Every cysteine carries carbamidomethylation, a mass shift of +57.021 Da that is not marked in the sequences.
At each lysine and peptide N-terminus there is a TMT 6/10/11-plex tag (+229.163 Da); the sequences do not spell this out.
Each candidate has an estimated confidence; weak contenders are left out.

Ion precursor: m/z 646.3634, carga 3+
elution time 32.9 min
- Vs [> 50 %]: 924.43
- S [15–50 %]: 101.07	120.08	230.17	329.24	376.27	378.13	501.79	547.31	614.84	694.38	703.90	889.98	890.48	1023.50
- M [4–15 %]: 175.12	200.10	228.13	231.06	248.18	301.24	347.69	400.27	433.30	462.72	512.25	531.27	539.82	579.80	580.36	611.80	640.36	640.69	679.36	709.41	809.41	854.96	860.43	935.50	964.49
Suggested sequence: WDKNPEEFGK
Confidence: very strong, 99%
Close rivals: -
Modifications: only the fixed ones
Molecular formula: C81[13C]12H140N17[15N]3O24
Calculated mass: 1936.0663 Da
Mass error: +1.1 ppm
Bond coverage: 6 of 9
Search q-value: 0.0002
Precursor neutral mass: 1936.068 Da
Order not fixed by the main ion series: W1-D2, K3-N4, P5-E6
Assignments: 376.27 y1, 433.30 y2, 580.36 y3, 709.41 y4, 935.50 y6, 703.90 y8++, 531.27 b2, 501.79 b4++, 614.84 b6++, 679.36 b7++, 640.36 p-H2O+++, 640.69 p-NH3+++, 120.08 imm F, 230.17 tag ion

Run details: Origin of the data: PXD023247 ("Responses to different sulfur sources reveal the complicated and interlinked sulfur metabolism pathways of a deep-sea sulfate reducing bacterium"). Source organism: Oceanidesulfovibrio marinus. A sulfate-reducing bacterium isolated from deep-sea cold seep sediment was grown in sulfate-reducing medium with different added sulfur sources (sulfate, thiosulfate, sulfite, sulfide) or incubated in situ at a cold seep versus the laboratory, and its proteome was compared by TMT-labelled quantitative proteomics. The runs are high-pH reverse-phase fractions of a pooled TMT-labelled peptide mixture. Experimental condition: run type: fraction series; strain: CS1; material: cells. Proteins were cut into peptides with trypsin. The mass spectrometer used was Q Exactive Plus, with HCD as the fragmentation method.